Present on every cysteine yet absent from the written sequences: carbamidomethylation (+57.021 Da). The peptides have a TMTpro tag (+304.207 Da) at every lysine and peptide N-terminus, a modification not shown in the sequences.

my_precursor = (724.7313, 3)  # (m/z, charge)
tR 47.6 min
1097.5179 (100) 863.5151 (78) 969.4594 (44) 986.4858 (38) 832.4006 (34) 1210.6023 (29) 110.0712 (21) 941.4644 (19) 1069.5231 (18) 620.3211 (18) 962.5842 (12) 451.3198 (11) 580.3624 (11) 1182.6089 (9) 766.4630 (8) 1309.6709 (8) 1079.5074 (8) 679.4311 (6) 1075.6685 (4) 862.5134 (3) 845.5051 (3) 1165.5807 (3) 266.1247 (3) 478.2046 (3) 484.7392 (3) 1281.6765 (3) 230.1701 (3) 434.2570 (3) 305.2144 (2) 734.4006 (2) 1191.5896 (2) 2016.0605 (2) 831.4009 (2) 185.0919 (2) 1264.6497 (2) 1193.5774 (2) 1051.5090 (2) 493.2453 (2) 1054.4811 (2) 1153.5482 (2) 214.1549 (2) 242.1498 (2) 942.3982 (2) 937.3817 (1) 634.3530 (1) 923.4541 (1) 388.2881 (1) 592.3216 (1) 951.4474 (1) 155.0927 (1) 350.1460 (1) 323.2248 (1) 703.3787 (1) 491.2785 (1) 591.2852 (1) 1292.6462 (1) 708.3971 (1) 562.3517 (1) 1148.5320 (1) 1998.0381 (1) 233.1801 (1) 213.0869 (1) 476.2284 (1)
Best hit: EGEPDHQIVPSVEK
Probability: 99%
Alternatives: none
Theoretical neutral mass: 2171.1719 Da; Precursor error: +0.1 ppm; Matched intensity: 85%; Bonds covered: 12 of 13; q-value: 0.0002; Protein match: PDZ domain-containing protein 8 (Pdzd8, D3ZXY2); Taxon: Rattus norvegicus; Observed mass: 2171.172 Da
Ions assigned:
imm(H)	110.0712
internal PS	185.0919
internal PD	213.0869
internal QI-CO	214.1549
internal QI	242.1498
internal HQ	266.1247
whole tag	305.2144
internal PDH	350.1460
b1	434.2570
y1	451.3198
b6-H2O++	476.2284
internal PDHQ	478.2046
b2	491.2785
y2-H2O	562.3517
y2	580.3624
internal PDHQI	591.2852
a3	592.3216
b3	620.3211
y3	679.4311
y4	766.4630
b5	832.4006
y5-H2O	845.5051
y5	863.5151
a6	941.4644
b6-H2O	951.4474
y6	962.5842
b6	969.4594
a7	1069.5231
y7	1075.6685
b7-H2O	1079.5074
b7	1097.5179
a8	1182.6089
b8-NH3	1193.5774
b8	1210.6023
a9	1281.6765
b9-NH3	1292.6462
b9	1309.6709

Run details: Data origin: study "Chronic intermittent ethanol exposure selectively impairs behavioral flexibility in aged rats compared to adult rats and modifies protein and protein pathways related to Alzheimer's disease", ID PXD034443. The sample material stems from Rattus norvegicus. Digested with trypsin. MS/MS acquired on Q Exactive HF.